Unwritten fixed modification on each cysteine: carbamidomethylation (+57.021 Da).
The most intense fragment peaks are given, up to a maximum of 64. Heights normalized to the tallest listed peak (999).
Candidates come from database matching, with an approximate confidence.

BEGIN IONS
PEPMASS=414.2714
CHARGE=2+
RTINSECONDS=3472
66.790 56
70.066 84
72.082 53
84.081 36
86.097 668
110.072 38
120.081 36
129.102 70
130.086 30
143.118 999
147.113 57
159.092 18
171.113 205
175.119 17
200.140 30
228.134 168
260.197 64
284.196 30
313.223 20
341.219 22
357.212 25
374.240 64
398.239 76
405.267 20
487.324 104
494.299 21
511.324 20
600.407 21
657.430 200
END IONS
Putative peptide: GLGIINIK (high, 99%)
Theoretical neutral mass: 826.5276 Da; Precursor error: +0.7 ppm; Intensity explained: 89%; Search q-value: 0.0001; Protein match: HPr kinase/phosphorylase (hprK, Q1CY36); Location: 209-216; Measured neutral mass: 826.528 Da; Stretches of unproven order: G1-L2
Fragment assignments: 84.08: immonium K-NH3, 86.10: immonium L/I, 129.10: y1-H2O, 130.09: y1-NH3, 143.12: a2, 147.11: y1, 171.11: b2, 200.14: a3, 228.13: b3, 260.20: y2, 284.20: internal LGI, 313.22: a4, 341.22: b4, 357.21: y3-NH3, 374.24: y3, 398.24: internal GIIN, 405.27: p-H2O^2+, 487.32: y4, 600.41: y5, 657.43: y6

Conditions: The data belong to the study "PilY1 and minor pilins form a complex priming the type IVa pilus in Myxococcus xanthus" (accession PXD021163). Species: Myxococcus xanthus DK 1622. Sample conditions: strain: DK1622 derivative. Proteins were proteolysed with trypsin. The measurements were made on Q Exactive.